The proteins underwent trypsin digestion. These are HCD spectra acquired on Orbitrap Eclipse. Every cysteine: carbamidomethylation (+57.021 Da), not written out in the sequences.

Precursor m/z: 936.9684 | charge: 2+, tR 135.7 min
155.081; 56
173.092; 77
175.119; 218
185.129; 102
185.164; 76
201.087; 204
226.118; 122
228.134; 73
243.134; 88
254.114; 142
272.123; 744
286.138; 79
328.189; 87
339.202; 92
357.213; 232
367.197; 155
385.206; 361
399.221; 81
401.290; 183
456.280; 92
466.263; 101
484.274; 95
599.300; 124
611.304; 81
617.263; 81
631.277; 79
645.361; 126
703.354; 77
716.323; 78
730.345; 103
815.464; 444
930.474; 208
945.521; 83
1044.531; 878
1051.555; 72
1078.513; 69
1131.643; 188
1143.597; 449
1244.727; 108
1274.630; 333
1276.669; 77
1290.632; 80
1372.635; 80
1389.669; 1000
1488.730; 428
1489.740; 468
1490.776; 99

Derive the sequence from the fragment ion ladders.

Precursor record: m/z 936.9684 | charge 2+ | neutral mass 1871.922 Da.

The y series goes from the C-terminus, and its starting value is water plus a proton (19.018):
y1 175.119: +156.101 = R
y3 401.290: +226.171 = perhaps L/I + L/I
y5 645.361: +244.071 = a gap (could be D + E, or M(+15.99) + P, in either order)
y7 815.464: +170.103 = a gap (could be A + V, or G + L/I, in either order)
y8 930.474: +115.010 = D
y9 1044.531: +114.057 = N
y10 1143.597: +99.066 = V
y11 1274.630: +131.033 = M
y12 1389.669: +115.039 = D
y13 1488.730: +99.061 = V
Subtract the last y ion from the whole peptide (MH+): 384.20 = unidentified residues

Start at 1.007 (a proton) and follow the b series from the N-terminus:
b2 201.087: +200.080 = a gap (could be A + E, in either order)
b3 272.123: +71.036 = A
b4 385.206: +113.083 = L/I
b5 484.274: +99.068 = V
b6 599.300: +115.026 = D
b7 730.345: +131.045 = M

Putting the steps together: <gap 200.080>ALVDMVND<gap 170.103><gap 244.071><gap 226.171>R. This is not a full sequence. L is written for L/I.

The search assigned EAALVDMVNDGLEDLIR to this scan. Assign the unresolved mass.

200.080 Da is EA, whose residues add up to 200.080.
170.103 Da is GL, whose residues add up to 170.106.
244.071 Da is ED, whose residues add up to 244.070.
226.171 Da is LI, whose residues add up to 226.168.
Whole peptide: calculated 1871.930 Da, measured 1871.922.

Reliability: 0.99
Matched peaks: 173.092 (a2) | 175.119 (y1) | 185.129 (int(AL)) | 201.087 (b2) | 243.134 (int(LE)) | 254.114 (b3-H2O) | 272.123 (b3) | 286.138 (int(DGL)) | 357.213 (a4) | 367.197 (b4-H2O) | 385.206 (b4) | 399.221 (int(ALVD)) | 401.290 (y3) | 456.280 (a5) | 466.263 (b5-H2O) | 484.274 (b5) | 599.300 (b6) | 645.361 (y5) | 730.345 (b7) | 815.464 (y7) | 930.474 (y8) | 1044.531 (y9) | 1143.597 (y10) | 1274.630 (y11) | 1372.635 (y12-NH3) | 1389.669 (y12) | 1488.730 (y13) | 1489.740 (y13 13C)